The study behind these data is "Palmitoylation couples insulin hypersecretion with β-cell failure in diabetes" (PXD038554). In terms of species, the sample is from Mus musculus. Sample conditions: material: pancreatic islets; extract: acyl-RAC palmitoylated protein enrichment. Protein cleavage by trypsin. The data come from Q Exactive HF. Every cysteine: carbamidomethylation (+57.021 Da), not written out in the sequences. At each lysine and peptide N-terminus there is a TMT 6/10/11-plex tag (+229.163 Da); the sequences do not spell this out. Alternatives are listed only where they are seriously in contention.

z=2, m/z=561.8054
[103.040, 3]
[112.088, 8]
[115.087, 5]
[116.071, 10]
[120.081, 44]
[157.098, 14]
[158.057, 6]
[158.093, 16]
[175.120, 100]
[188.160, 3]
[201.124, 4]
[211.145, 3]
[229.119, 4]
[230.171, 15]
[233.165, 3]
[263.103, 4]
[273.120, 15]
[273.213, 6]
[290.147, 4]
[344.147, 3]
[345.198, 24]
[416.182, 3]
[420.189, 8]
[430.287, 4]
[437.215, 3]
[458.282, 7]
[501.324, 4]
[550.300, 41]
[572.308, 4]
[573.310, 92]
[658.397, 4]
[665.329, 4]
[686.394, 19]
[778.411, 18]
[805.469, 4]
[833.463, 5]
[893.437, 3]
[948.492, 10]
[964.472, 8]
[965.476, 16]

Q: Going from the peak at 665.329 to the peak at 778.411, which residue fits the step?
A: The spacing of 113.082 matches leucine or isoleucine (L/I), whose residue mass is 113.084.

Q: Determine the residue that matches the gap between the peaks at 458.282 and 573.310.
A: Measured gap 115.028 versus residue mass 115.027: a match to aspartate (D).

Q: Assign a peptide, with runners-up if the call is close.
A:
1. DLDIFDR, probability 0.99

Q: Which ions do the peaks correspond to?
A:
y1 +R	175.120
y2 +D	290.147
y3 +F	437.215
y4 +I	550.300
y5 +D	665.329
y6 +L	778.411
b1 +D	345.198
b2 +L	458.282
b3 +D	573.310
b4 +I	686.394
b5 +F	833.463
b6 +D	948.492
y1-NH3	158.093
y2-NH3	273.120
y3-NH3	420.189
a2	430.287
a4	658.397
a5	805.469
internal-LD-CO	201.124
internal-LD	229.119
internal-FD	263.103
imm. R-NH3	112.088
imm. F	120.081
tag ion	230.171

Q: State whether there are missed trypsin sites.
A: No.